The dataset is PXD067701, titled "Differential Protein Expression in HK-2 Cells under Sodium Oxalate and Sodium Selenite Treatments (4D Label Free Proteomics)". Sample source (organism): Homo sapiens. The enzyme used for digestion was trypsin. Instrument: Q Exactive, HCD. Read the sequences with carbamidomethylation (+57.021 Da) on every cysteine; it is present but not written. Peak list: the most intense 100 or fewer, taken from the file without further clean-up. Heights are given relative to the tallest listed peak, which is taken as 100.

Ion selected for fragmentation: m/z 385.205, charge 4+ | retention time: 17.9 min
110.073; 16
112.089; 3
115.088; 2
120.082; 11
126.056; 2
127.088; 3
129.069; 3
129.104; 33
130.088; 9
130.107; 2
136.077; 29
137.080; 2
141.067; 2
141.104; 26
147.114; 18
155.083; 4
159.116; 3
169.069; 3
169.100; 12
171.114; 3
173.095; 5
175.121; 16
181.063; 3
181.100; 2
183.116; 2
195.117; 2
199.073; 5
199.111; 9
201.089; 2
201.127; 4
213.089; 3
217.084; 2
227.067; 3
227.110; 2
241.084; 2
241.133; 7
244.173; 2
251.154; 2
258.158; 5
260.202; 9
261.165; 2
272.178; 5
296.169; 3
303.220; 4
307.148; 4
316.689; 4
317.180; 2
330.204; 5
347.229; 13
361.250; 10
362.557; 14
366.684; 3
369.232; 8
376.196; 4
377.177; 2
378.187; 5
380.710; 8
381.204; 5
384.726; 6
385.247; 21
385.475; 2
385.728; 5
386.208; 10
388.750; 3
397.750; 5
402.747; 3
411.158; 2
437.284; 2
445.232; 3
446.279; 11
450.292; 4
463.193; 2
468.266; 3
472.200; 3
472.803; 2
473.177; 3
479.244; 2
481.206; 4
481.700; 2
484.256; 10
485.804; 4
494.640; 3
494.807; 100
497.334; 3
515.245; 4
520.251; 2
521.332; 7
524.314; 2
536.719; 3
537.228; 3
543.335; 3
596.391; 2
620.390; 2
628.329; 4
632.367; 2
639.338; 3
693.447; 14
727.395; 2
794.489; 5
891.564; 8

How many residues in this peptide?
It contains 13 residues.

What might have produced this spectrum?
- TRPEPTEVLHACK (0.99)

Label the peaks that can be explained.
{"129.104": "y1-H2O", "147.114": "y1", "110.073": "imm(H)", "484.256": "b4", "130.088": "y1-NH3", "241.133": "b2-NH3", "258.158": "b2", "378.187": "y3", "307.148": "y2", "515.245": "y4", "628.329": "y5", "112.089": "imm(R-NH3)", "479.244": "y8^2", "727.395": "y6", "130.107": "y1-H2O isotope"}

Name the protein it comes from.
Nesprin-2 (SYNE2, Q8WXH0), residues 4230 to 4242.

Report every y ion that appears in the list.
y1, y2, y3, y4, y5, y6 and y8.

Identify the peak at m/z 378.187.
The ion y3 gives the peak at m/z 378.187; it corresponds to the last 3 residues (ACK), charge 1+.

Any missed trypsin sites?
It has none.